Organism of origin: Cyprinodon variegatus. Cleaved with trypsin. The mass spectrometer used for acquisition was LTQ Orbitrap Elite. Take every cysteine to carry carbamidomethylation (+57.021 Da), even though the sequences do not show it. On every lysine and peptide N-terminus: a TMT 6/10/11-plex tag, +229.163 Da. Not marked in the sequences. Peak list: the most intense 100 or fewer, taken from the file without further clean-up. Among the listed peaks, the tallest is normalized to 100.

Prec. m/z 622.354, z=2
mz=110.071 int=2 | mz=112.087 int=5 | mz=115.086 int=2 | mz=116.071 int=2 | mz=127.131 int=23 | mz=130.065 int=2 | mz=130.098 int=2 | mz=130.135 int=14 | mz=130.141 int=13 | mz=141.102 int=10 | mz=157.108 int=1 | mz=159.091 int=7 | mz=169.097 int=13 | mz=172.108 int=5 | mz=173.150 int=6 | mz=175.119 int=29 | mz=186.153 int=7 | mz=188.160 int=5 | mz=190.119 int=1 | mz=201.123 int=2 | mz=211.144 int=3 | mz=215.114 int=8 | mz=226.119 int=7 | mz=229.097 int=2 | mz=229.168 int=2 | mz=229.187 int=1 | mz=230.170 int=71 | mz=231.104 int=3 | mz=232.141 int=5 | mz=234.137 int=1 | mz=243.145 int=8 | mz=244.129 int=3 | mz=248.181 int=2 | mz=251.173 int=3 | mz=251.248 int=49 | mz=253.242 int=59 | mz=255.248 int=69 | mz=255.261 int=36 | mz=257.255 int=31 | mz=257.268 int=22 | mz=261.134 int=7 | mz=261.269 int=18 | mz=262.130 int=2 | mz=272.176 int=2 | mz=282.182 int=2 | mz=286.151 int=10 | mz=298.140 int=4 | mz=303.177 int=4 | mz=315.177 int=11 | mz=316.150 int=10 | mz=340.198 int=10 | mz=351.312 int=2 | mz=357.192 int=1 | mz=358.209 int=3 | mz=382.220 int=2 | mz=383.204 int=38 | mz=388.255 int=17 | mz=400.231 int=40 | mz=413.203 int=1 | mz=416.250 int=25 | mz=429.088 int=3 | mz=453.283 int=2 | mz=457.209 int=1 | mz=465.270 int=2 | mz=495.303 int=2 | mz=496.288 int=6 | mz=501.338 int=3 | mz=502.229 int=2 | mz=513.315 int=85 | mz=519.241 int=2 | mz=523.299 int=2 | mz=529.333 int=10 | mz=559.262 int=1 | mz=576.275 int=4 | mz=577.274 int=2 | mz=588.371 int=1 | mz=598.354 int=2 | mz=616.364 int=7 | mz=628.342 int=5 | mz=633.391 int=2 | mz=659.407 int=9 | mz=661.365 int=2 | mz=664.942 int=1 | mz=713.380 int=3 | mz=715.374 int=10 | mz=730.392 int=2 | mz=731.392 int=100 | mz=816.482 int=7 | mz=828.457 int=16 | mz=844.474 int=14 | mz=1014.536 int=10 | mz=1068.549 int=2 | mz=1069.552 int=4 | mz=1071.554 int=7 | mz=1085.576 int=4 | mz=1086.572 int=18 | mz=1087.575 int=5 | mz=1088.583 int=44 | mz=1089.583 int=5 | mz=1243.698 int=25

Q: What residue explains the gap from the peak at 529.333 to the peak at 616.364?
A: A difference of 87.031 is observed; it matches serine (S), residue mass 87.032.

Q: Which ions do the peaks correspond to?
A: 731.392 (b4); 513.315 (y5); 230.170 (intact tag); 400.231 (y4); 383.204 (y4-NH3); 175.119 (y1); 1243.698 (p); 416.250 (b1); 127.131 (reporter); 388.255 (a1); 828.457 (y8); 844.474 (b5); 130.135 (reporter); 130.141 (reporter); 316.150 (int LSD); 286.151 (y3-NH3); 715.374 (y7); 529.333 (b2); 215.114 (y2-NH3); 816.482 (a5); 616.364 (b3); 226.119 (int PAG); 159.091 (immonium W); 496.288 (y5-NH3); 232.141 (y2); 112.087 (immonium R-NH3); 628.342 (y6); 298.140 (int LSD-H2O); 303.177 (y3); 713.380 (b4-H2O); 501.338 (a2); 282.182 (int IPA); 382.220 (y4-H2O); 598.354 (b3-H2O); 413.203 (int SDIP); 157.108 (y1-H2O); 588.371 (a3)

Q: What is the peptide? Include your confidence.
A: WLSDIPAGR
Probability correct: 99%

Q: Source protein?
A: D-arabinitol 2-dehydrogenase [ribulose-forming] (A0A3Q2EF93), residues 503 to 511 (shared; other genes: 1).

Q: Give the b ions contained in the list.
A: b1, b2, b3, b4 and b5.